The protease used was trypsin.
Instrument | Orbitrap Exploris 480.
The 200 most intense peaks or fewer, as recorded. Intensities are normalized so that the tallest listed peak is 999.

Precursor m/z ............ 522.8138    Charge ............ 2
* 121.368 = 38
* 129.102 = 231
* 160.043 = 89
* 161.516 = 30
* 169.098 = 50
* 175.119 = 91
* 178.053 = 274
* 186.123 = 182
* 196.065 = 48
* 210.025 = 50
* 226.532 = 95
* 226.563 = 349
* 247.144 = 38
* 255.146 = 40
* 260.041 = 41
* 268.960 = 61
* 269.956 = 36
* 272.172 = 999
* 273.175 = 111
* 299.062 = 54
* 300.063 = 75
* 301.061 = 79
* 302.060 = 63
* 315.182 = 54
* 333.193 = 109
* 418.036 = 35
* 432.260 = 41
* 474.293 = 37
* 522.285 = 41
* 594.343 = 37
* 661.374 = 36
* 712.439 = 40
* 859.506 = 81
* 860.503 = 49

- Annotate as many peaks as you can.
  y1 +R at 175.12 | y2 +P at 272.17 | y6 at 712.44 | y7 +F at 859.51 | b2 +GK at 186.12 | b3 +F at 333.19 | b4 +V at 432.26 | y2-NH3 at 255.15 | b2-NH3 at 169.10 | b3-H2O at 315.18 | int. FV at 247.14 | y2 M+1 at 273.18 | y7 M+1 at 860.50

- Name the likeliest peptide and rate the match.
  GKFVLIDPR, probability 99%

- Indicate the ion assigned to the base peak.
  m/z 272.172, ion y2, the last 2 residues (PR), charge 1+.

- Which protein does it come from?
  Thiamine ABC transporter substrate-binding protein (ENU12_00340, A0A7V4CLC8, Fervidobacterium pennivorans), residues 151 to 159; the same sequence is also encoded elsewhere (other genes: 2).